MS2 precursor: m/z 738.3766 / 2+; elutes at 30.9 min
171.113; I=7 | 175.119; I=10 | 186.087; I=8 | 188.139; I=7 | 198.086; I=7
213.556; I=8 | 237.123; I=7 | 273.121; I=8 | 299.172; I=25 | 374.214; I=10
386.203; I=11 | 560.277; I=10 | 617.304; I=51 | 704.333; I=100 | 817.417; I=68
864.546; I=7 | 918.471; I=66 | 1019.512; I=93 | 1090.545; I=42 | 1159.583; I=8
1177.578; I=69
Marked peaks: 175.119 is y1 | 374.214 is y3 | 560.277 is y5 | 617.304 is y6 | 704.333 is y7 | 817.417 is y8 | 918.471 is y9 | 1019.512 is y10 | 1090.545 is y11 | 1177.578 is y12 | 171.113 is b2 | 299.172 is b3 | 386.203 is b4 | 186.087 is internal GQ | 273.121 is internal GQS
Assignment: LGQSATTLSGGEAQR (0.99)
PTMs: none
Precursor neutral mass: 1474.739 Da

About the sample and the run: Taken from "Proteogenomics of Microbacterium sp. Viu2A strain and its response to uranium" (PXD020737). Organism: Microbacterium sp. Sample conditions: strain: Viu2A. Digestion enzyme: trypsin. The experiment used Q Exactive HF as its mass spectrometer.